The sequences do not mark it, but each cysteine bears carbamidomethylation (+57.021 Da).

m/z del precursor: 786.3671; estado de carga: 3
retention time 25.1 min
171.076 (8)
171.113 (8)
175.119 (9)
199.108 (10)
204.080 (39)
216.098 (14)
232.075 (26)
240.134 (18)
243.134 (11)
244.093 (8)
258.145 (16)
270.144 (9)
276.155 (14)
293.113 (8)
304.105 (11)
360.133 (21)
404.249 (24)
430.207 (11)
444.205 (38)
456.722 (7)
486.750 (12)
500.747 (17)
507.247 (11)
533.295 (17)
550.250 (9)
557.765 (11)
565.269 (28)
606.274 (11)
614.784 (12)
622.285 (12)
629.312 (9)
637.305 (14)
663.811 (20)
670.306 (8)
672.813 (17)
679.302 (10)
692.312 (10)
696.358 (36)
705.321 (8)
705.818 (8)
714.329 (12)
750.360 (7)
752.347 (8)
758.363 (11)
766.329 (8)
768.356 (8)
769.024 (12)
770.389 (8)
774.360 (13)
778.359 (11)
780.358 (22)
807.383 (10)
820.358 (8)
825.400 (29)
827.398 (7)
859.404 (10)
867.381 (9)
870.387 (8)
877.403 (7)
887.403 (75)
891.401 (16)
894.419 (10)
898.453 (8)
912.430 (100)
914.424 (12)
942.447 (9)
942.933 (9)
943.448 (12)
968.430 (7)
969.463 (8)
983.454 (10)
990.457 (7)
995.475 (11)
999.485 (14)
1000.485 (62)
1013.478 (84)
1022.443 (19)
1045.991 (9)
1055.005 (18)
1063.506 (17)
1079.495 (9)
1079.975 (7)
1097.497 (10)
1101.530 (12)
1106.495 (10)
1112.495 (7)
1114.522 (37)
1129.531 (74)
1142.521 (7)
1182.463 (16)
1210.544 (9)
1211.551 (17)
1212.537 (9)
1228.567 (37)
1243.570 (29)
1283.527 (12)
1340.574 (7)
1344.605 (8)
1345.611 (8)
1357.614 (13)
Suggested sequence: CAQLREELENTTSEYEKEK
Certainty: 0.99
Formula: C97H157N27O39S
Calculated mass: 2356.0853 Da
Error: -2.5 ppm
Bond coverage: 16 of 18
Neutral mass: 2356.079 Da
Stretches of unproven order: C1-A2, E18-K19
Labelled peaks:
a2: 204.080
int NT: 216.098
b2: 232.075
int EL: 243.134
int EN: 244.093
y2-H2O: 258.145
y2: 276.155
int EY: 293.113
b3: 360.133
y3: 404.249
b7(2+): 444.205
y7(2+): 456.722
b8(2+): 500.747
y8(2+): 507.247
y4: 533.295
int EYEK: 550.250
y9(2+): 557.765
b9(2+): 565.269
y10-NH3(2+): 606.274
y10(2+): 614.784
b10(2+): 622.285
b5: 629.312
b11-H2O(2+): 663.811
y11-H2O(2+): 670.306
b11(2+): 672.813
y11(2+): 679.302
y5: 696.358
b12-H2O(2+): 714.329
b6: 758.363
p-H2O(3+): 780.358
y6-H2O: 807.383
y6: 825.400
a7: 859.404
b7-NH3: 870.387
b7: 887.403
y7-H2O: 894.419
y7: 912.430
y15(2+): 942.933
b16-H2O(2+): 968.430
b8-NH3: 983.454
y8-H2O: 995.475
y16(2+): 999.485
b8: 1000.485
y8: 1013.478
y17-NH3(2+): 1055.005
y17(2+): 1063.506
y9-NH3: 1097.497
a9: 1101.530
b9-NH3: 1112.495
y9: 1114.522
b9: 1129.531
y10-H2O: 1210.544
y10-NH3: 1211.551
y10: 1228.567
b10: 1243.570
y11-NH3: 1340.574
b11: 1344.605
b11 13C: 1345.611
y11: 1357.614

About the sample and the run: Sample species: Pocillopora acuta. Recorded for this sample: material: whole larvae (pool of 10); time: stage 4 settler. The proteins underwent trypsin digestion. Instrument used: Q Exactive HF. Fragmentation used: HCD.